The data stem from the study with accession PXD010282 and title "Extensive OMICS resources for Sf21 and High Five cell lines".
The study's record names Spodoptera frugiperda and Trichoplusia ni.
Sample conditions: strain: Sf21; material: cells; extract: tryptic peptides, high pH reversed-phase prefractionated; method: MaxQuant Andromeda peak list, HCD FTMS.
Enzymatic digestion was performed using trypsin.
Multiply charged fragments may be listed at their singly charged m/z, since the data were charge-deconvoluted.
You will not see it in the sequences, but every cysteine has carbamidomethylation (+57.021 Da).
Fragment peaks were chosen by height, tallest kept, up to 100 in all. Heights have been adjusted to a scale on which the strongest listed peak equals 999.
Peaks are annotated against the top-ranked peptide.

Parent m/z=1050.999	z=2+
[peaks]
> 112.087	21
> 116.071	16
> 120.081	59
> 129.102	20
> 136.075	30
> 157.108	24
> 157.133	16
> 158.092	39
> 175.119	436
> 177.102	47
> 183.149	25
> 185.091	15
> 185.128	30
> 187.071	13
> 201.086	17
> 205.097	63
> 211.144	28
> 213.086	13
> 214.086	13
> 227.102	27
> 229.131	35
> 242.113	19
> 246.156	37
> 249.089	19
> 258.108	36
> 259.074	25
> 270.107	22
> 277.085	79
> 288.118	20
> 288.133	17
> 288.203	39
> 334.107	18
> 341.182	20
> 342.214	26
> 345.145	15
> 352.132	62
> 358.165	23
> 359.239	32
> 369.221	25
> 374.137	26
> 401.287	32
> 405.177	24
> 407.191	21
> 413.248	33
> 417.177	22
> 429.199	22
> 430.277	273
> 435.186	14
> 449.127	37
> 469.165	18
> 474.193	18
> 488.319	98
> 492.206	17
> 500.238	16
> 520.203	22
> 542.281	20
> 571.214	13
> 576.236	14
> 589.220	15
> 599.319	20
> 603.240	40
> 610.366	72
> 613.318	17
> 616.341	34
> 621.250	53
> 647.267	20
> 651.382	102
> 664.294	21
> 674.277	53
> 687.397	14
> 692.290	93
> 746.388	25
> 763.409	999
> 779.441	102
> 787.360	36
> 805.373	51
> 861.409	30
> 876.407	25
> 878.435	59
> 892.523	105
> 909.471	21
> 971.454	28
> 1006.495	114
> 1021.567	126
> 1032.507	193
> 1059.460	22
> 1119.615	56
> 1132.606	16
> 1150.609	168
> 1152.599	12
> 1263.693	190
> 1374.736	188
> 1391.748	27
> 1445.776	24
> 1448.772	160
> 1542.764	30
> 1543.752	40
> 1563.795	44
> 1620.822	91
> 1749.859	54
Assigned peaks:
* 175.12 = y1 +R
* 288.20 = y2 +L
* 401.29 = y3 +L
* 488.32 = y4 +S
* 651.38 = y5 +Y
* 779.44 = y6 +Q
* 892.52 = y7 +L
* 1021.57 = y8 +E
* 1150.61 = y9 +E
* 1263.69 = y10 +L
* 1391.75 = y11 +Q
* 1448.77 = y12 +G
* 1563.80 = y13 +D
* 1620.82 = y14 +G
* 1749.86 = y15 +E
* 205.10 = b2 +GF
* 352.13 = b3 +M(ox)
* 157.11 = y1-H2O
* 158.09 = y1-NH3
* 1132.61 = y9-H2O
* 1374.74 = y11-NH3
* 288.13 = b3-CH4SO
* 417.18 = b4-CH4SO
* 474.19 = b5-CH4SO
* 589.22 = b6-CH4SO
* 177.10 = a2
* 334.11 = internal M(ox)EG
* 449.13 = internal M(ox)EGD
* 500.24 = internal QLEE
* 112.09 = imm(R-NH3)
* 120.08 = imm(F)
* 136.08 = imm(Y)
Possible identities:
1. GFM(ox)EGDGQLEELQYSLLR: firm
Modifications: oxidation on M3
Formula: C91H141N23O32S
Calculated monoisotopic mass: 2099.9834 Da
Matched intensity: 42%
Cleavages seen: 16 of 17
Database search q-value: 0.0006
Precursor neutral mass: 2099.983 Da
Order taken from the database: G1-F2